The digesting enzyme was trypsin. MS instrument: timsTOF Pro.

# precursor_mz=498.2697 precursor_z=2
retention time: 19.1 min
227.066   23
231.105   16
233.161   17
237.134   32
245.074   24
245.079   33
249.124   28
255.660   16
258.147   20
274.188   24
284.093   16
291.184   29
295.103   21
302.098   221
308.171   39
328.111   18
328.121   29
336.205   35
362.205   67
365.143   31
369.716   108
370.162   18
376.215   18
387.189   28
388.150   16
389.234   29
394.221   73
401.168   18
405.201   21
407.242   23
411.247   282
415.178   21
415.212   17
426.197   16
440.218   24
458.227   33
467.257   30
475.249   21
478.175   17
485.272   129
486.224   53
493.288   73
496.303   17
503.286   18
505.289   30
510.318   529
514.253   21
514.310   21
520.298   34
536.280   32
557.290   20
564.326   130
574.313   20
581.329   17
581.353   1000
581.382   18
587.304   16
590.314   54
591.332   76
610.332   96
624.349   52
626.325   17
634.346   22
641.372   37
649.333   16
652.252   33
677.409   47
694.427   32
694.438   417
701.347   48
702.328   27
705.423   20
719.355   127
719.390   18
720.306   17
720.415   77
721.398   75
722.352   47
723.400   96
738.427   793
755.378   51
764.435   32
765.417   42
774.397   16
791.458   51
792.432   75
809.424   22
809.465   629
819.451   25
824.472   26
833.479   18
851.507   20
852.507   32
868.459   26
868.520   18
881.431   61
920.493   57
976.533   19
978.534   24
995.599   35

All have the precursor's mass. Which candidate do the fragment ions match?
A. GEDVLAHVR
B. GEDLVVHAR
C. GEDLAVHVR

GEDLAVHVR, option C. Matched b and y ions: 8 for A, 7 for B and 12 for C.

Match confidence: 99%
Fragment ions: internal ED-H2O 227.066, internal VH 237.134, internal ED 245.079, y4^2 255.660, y2 274.188, b3-H2O 284.093, y5^2 291.184, b3 302.098, internal AVH 308.171, internal VHV 336.205, a4 387.189, y3-NH3 394.221, internal AVHV 407.242, y3 411.247, b4 415.178, a5 458.227, b5 486.224, y4-NH3 493.288, y4 510.318, y5-NH3 564.326, y5 581.353, y6-NH3 677.409, y6 694.438, b7 722.352, y7-H2O 791.458, y7-NH3 792.432, y7 809.465, y8-H2O 920.493